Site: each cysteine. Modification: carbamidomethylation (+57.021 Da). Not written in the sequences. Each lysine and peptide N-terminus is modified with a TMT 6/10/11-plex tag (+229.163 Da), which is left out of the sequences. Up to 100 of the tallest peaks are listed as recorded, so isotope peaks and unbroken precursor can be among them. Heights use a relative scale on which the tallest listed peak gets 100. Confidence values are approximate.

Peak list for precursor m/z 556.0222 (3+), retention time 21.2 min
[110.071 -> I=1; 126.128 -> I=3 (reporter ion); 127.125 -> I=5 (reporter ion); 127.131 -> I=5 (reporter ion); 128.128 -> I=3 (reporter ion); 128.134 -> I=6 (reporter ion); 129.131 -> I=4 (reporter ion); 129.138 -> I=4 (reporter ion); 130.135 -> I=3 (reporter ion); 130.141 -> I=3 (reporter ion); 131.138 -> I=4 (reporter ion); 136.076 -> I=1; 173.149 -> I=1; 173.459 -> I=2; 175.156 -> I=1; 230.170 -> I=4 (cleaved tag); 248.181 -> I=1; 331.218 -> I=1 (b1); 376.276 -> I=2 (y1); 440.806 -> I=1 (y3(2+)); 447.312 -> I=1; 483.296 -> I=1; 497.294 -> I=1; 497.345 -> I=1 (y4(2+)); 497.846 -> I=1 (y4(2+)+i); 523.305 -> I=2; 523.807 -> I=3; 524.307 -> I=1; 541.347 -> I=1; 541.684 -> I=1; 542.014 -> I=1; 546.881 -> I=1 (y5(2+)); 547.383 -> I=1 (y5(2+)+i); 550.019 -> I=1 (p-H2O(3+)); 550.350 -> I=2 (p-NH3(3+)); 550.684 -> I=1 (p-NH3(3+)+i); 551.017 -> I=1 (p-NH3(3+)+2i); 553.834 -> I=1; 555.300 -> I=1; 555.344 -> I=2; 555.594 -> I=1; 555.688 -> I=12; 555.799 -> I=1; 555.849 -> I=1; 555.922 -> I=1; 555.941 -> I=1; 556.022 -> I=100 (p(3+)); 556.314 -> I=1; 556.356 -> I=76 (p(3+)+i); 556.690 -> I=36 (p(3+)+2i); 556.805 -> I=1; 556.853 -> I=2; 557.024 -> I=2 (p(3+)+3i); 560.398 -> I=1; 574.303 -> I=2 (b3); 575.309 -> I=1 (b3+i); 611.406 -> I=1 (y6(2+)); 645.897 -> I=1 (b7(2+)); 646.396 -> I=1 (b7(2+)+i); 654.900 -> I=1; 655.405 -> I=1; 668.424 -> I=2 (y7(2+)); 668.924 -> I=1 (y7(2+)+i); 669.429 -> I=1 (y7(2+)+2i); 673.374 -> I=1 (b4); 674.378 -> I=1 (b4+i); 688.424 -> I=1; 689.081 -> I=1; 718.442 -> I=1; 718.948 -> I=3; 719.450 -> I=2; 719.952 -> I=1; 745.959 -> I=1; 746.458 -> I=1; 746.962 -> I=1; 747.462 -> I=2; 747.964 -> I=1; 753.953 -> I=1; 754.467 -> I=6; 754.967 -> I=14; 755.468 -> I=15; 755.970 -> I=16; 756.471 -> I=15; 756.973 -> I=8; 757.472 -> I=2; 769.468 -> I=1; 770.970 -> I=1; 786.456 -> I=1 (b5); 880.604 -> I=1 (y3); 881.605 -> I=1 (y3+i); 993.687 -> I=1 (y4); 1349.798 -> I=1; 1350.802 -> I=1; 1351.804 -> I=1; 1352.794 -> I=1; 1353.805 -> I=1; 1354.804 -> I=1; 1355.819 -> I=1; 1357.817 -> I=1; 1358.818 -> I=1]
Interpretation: TNEVIFKK, probability 99%
Elemental formula: C69[13C]12H135N14[15N]3O19; Monoisotopic mass: 1665.0434 Da; Share of listed intensity explained: 68%; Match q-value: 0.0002; Observed mass: 1665.045 Da; Order not fixed by the main ion series: F6-K7

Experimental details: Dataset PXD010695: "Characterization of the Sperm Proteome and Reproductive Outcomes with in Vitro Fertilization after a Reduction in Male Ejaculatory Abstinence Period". The sample originates from Homo sapiens. The sample: material: sperm from semen; clinical group: normal. Proteins were subjected to digestion with trypsin. Peptides were fragmented with HCD and the spectra were recorded on Orbitrap Fusion.